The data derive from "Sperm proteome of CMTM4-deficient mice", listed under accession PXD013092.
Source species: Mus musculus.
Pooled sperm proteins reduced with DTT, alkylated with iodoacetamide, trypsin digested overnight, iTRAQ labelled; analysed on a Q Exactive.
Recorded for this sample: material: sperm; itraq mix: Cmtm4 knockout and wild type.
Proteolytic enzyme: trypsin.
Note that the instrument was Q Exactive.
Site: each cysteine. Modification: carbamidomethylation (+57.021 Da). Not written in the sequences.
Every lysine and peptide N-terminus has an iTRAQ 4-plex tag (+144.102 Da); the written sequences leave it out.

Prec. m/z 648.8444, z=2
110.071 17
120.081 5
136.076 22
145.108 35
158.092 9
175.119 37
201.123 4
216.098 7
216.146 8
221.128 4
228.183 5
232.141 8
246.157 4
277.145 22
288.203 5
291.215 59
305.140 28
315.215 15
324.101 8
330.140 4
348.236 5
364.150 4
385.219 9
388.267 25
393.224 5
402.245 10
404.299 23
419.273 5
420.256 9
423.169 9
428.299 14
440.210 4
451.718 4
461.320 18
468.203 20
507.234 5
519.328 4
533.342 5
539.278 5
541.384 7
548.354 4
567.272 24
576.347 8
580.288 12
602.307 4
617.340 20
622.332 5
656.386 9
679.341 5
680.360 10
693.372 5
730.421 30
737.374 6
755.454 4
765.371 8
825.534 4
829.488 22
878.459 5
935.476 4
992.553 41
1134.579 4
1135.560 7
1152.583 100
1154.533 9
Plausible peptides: {"CYVLSQNLR": "very strong, 99%"}
Precursor mass error: -2.7 ppm; Share of listed intensity explained: 42%; Cleavages seen: 7 of 8; From protein: Integrin alpha-6 (Itga6, Q61739); Position in protein: 154-162; Observed mass: 1295.674 Da; Order taken from the database: S5-Q6
What each peak is: 136.076 = Y immonium, 145.108 = cleaved tag, 158.092 = y1-NH3, 175.119 = y1, 277.145 = a1, 288.203 = y2, 305.140 = b1, 330.140 = internal-SQN, 385.219 = y3-NH3, 402.245 = y3, 440.210 = a2, 468.203 = b2, 539.278 = a3, 567.272 = b3, 617.340 = y5, 680.360 = b4, 730.421 = y6, 829.488 = y7, 992.553 = y8